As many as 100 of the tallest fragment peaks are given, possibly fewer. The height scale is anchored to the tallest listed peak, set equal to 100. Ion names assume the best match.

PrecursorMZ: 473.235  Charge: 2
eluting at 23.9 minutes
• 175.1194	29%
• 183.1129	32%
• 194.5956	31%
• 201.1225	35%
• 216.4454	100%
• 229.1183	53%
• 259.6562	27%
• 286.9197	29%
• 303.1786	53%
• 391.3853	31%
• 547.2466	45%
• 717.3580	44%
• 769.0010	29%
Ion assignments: {"y1 +R": 175.12, "y2 +Q": 303.18, "y4 +DE": 547.25, "y6 +AV": 717.36, "b2 +LD": 229.12, "a2": 201.12}
Proposed sequence: LDAVDEQR [0.98]
Mods: none
Molecular formula: C38H64N12O16
Calculated mass: 944.4563 Da
Matched intensity: 48%
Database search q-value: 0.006
From protein: Eisosome protein 1 (KXV57_008068, A0A9P8NQ86)

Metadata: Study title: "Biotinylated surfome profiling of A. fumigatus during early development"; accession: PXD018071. Sample source (organism): Aspergillus fumigatus CEA10. The sample: strain: CEA10; extract: SDS buffer extract. Digestion of the proteins employed trypsin. The instrument in this experiment was Q Exactive HF.